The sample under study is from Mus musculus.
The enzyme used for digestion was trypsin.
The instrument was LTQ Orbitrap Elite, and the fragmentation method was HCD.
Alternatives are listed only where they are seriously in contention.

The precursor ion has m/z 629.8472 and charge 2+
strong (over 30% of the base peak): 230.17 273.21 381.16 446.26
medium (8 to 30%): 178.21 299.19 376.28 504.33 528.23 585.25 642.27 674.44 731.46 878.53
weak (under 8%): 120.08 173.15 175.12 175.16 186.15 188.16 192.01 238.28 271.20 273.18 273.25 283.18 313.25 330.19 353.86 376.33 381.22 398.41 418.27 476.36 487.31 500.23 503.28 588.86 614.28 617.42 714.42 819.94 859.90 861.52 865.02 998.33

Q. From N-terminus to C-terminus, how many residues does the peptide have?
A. A total of 7 residues.

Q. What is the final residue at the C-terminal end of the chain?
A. Lysine, K.

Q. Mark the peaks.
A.
y1	376.28
y2	504.33
y3	617.42
y4	674.44
y5	731.46
y6	878.53
b1	381.16
b2	528.23
b3	585.25
b4	642.27
y2-NH3	487.31
a2	500.23
a4	614.28
imm(F)	120.08
cleaved tag	230.17

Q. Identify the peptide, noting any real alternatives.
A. [TMT6plex]-C[Trioxidation]FGGLQK[TMT6plex] - 0.90

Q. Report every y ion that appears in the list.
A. y1, y2, y3, y4, y5 and y6.